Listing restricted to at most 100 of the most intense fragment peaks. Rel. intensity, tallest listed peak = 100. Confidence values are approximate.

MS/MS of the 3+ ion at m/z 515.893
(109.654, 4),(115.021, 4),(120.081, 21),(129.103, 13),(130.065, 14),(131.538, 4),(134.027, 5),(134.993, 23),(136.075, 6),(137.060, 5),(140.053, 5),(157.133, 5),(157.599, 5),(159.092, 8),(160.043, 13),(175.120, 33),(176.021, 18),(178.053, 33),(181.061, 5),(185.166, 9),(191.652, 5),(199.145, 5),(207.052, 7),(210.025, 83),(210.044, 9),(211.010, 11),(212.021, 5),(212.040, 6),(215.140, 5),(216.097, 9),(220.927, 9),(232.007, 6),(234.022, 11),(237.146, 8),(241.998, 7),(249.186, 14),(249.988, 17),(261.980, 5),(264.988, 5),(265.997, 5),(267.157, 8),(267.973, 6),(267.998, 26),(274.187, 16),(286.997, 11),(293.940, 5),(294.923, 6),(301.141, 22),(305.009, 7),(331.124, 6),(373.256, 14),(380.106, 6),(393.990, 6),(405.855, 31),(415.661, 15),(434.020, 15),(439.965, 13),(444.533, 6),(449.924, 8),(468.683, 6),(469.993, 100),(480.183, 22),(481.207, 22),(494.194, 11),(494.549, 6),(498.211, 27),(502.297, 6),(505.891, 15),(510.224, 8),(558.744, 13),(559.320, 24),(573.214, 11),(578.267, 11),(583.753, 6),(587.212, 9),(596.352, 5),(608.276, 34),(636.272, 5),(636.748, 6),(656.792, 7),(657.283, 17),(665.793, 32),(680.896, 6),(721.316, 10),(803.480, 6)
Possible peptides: {"SQDVGFWEGEVVR, carrying a calcium ion in place of two protons (+37.947 Da) at an undetermined site": "90%"}
Measured neutral mass: 1544.657 Da
Peak identities:
imm F	120.08
imm W	159.09
y1	175.12
b2	216.10
y2	274.19
b3	331.12
y3	373.26
y10 3+	405.86
y4	502.30
y9 2+	558.74
y5	559.32
y10 2+	608.28
y11-H2O 2+	656.79
y11-NH3 2+	657.28
y11 2+	665.79

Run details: Sample: Mus musculus. Sample conditions: material: embryonic stem cells; genotype: Usp7 knockout; treatment: anti-USP7 immunoprecipitation; extract: USP7 immunoprecipitate. Digested with trypsin. Tandem mass spectra were obtained on Q Exactive Plus.